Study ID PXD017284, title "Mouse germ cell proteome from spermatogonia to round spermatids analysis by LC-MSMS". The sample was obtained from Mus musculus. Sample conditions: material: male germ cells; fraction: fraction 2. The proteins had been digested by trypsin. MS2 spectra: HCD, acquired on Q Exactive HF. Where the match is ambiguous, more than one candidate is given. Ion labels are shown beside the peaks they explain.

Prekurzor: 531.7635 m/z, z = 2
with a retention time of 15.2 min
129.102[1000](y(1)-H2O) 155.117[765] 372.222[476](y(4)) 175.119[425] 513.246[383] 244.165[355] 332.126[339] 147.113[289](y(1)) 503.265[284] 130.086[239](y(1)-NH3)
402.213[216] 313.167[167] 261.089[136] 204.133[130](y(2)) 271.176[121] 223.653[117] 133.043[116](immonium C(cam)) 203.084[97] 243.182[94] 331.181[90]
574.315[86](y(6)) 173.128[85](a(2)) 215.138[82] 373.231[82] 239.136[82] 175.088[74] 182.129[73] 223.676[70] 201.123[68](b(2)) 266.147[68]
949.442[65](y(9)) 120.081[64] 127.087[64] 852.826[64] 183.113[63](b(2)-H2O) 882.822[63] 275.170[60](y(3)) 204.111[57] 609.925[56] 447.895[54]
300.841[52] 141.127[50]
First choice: LSC(+57.02)QTTPAGK
Match confidence: 99%
PTMs: carbamidomethylation on C3
Elemental formula: C43H75N13O16S
Monoisotopic mass: 1061.5175 Da
Intensity explained: 37%
From protein: Mediator of DNA damage checkpoint protein 1 (Mdc1, Q5PSV9)
Measured neutral mass: 1061.512 Da